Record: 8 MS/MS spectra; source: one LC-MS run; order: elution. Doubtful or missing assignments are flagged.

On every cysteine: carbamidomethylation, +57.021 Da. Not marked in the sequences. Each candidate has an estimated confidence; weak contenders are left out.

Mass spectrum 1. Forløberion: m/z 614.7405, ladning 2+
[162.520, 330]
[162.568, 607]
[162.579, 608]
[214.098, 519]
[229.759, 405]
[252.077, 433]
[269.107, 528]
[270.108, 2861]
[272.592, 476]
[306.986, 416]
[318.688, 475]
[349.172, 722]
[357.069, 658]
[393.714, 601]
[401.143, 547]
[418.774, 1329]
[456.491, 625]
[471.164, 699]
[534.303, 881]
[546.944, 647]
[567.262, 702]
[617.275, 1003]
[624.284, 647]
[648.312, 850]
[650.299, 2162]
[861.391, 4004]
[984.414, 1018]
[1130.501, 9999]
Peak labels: 349.172 y3+, 617.275 y5+, 861.391 y7+, 270.108 b3-H3PO4+, 401.143 b4-H3PO4+, 471.164 int(HMSD)
Plausible peptides:
* S[Phospho]AEMLHMSDK (confidence 90%)
Observed mass: 1227.466 Da

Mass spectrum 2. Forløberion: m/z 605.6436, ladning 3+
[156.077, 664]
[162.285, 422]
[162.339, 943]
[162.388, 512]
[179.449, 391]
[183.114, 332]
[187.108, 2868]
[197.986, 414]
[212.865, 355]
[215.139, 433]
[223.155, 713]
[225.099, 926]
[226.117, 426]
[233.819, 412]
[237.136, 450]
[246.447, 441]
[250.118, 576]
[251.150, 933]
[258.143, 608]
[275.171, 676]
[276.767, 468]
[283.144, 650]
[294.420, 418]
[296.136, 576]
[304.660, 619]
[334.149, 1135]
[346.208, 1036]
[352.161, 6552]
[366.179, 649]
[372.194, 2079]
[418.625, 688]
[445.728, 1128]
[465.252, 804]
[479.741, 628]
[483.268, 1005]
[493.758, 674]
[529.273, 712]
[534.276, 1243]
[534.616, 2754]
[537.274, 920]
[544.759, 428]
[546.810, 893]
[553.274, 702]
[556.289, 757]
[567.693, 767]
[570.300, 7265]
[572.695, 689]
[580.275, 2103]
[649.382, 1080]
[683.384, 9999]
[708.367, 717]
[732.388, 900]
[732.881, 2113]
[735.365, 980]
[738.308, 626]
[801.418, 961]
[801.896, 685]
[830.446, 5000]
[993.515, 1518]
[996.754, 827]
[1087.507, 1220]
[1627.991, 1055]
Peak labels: 275.171 y2+, 346.208 y3+, 483.268 y4+, 570.300 y5+, 683.384 y6+, 830.446 y7+, 993.515 y8+, 732.388 y12++, 534.276 y13+++, 352.161 b3+, 580.275 b5+, 708.367 b6+, 735.365 b12++, 258.143 y2-NH3+, 553.274 y5-NH3+, 334.149 b3-H2O+, 187.108 a2+, 223.155 int(HL-CO), 225.099 int(SH), 237.136 int(VH), 251.150 int(HL), 296.136 int(SHA), 366.179 int(HLD)
Plausible peptides:
* DVHLDKNYFLSHAQK (confidence 99%)
Observed mass: 1813.909 Da

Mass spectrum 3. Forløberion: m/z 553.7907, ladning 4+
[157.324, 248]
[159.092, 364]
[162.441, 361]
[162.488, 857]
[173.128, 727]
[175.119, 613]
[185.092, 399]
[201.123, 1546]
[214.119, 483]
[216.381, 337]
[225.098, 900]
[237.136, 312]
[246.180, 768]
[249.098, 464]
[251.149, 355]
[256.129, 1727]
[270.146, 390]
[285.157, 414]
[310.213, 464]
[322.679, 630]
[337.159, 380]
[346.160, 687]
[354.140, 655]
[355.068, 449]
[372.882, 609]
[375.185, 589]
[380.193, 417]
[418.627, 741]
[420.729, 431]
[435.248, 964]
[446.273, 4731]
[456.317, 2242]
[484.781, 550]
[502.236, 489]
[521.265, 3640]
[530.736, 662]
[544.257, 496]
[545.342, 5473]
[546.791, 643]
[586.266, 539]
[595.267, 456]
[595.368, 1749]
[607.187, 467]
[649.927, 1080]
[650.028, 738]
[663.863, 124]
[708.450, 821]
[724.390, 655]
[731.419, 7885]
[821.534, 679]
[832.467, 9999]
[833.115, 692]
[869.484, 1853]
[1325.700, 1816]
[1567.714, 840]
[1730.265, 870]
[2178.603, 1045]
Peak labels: 246.180 y2+, 456.317 y4+, 869.484 y7+, 435.248 y7++, 484.781 y8++, 1325.700 y11+, 201.123 b2+, 346.160 b6++, 586.266 b5-H2O+, 337.159 b6-H2O++, 173.128 a2+
Plausible peptides:
* ISHEHSPVDLEVHFEPLVK (confidence 90%)
Observed mass: 2211.134 Da

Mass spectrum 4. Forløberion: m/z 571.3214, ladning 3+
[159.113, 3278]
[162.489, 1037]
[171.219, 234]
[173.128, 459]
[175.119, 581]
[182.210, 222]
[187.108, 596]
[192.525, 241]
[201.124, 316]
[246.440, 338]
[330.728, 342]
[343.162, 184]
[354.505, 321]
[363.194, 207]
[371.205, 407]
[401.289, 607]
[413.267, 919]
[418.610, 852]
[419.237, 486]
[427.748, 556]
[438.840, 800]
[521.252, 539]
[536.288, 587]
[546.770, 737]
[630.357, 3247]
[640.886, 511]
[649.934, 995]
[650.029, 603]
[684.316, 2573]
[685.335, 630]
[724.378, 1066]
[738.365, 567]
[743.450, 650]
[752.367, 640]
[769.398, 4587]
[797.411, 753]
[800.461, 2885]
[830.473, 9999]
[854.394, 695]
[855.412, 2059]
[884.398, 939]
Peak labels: 175.119 y1+, 401.289 y3+, 630.357 y5+, 830.473 y7+, 769.398 b6+, 752.367 b6-NH3+, 173.128 int(IS-CO), 201.124 int(IS), 343.162 int(IND)
Plausible peptides:
* FKHENIISINDIIR (confidence 90%)
Observed mass: 1710.942 Da

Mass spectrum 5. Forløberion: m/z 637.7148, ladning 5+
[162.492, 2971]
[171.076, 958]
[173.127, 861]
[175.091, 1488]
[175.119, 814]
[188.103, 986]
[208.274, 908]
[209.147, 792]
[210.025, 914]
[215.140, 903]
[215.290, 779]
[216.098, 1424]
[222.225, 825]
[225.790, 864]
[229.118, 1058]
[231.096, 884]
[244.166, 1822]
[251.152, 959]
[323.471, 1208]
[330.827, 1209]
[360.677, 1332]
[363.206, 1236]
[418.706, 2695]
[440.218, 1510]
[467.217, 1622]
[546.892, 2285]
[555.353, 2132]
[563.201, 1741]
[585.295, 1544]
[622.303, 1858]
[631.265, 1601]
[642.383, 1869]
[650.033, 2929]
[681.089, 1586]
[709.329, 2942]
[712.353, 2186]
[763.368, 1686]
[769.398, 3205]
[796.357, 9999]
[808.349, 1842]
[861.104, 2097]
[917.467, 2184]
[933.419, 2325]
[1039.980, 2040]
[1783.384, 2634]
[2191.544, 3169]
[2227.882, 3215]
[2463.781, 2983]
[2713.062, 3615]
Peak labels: 175.119 y1+, 622.303 y5+, 709.329 y6+, 796.357 y7+, 933.419 y8+, 467.217 y8++, 769.398 y13++, 216.098 b2+, 440.218 b4-H2O+, 188.103 a2+
Plausible peptides:
* NTELEQLSHTEDHLHLLQIHSSLCSSR (confidence 90%)
Observed mass: 3183.538 Da

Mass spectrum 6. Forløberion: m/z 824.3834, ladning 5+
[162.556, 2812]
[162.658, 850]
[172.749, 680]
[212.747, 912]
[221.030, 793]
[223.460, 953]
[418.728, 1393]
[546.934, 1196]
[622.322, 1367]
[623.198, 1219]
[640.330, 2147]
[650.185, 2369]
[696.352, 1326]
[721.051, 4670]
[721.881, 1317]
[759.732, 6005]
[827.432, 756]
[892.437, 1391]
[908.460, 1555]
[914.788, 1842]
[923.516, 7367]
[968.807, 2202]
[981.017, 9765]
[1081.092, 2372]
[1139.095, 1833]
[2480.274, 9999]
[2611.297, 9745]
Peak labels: 923.516 y17++, 981.017 y18++, 1081.092 y20++, 721.051 y20+++, 2480.274 y23+, 827.432 y23+++, 2611.297 y24+, 640.330 b7-H3PO4+
Plausible peptides:
* SLS[Phospho]PSSVSSDSTYEMGFDSLDGSLHNLRPSMSGLHLVK (confidence 25%)
* SLSPS[Phospho]SVSSDSTYEMGFDSLDGSLHNLRPSMSGLHLVK (confidence 5%)
* S[Phospho]LSPSSVSSDSTYEMGFDSLDGSLHNLRPSMSGLHLVK (confidence 5%)
* SLSPSS[Phospho]VSSDSTYEMGFDSLDGSLHNLRPSMSGLHLVK (confidence 5%)
Observed mass: 4116.881 Da

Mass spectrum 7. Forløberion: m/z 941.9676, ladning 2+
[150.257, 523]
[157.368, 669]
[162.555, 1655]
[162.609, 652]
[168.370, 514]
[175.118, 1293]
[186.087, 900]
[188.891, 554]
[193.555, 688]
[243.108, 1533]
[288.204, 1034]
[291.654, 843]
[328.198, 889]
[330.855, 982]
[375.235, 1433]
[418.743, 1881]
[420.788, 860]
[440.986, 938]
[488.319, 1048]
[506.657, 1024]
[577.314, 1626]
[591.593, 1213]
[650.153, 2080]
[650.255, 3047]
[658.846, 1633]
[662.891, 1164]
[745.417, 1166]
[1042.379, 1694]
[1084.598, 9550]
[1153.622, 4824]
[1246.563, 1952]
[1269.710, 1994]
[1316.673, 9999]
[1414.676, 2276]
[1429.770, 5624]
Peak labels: 175.118 y1+, 288.204 y2+, 375.235 y3+, 488.319 y4+, 745.417 y6+, 1084.598 y9+, 1414.676 y11+, 186.087 b2+, 243.108 b3+, 1153.622 y10-H3PO4+, 577.314 y10-H3PO4++, 1316.673 y11-H3PO4+, 658.846 y11-H3PO4++, 1429.770 y12-H3PO4+
Plausible peptides:
* GQGLLYS[Phospho]PELEQISLR (confidence 99%)
Observed mass: 1881.921 Da

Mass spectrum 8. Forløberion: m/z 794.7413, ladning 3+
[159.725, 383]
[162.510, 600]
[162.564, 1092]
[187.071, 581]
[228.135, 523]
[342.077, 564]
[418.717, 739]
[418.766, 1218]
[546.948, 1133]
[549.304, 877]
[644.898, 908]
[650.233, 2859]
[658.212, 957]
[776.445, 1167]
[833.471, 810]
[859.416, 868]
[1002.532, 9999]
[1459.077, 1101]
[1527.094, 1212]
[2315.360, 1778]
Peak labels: 549.304 y4+, 776.445 y6+, 1002.532 y8+, 859.416 b9+, 187.071 int(EG), 228.135 int(VQ)
Plausible peptides:
* KGSTEGLGEVQFFPENIFNLR (confidence 60%)
Observed mass: 2381.202 Da

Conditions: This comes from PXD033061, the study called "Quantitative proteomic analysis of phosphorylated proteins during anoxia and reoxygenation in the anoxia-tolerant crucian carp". organism=Carassius carassius. For digestion, trypsin was used. Spectra from Q Exactive.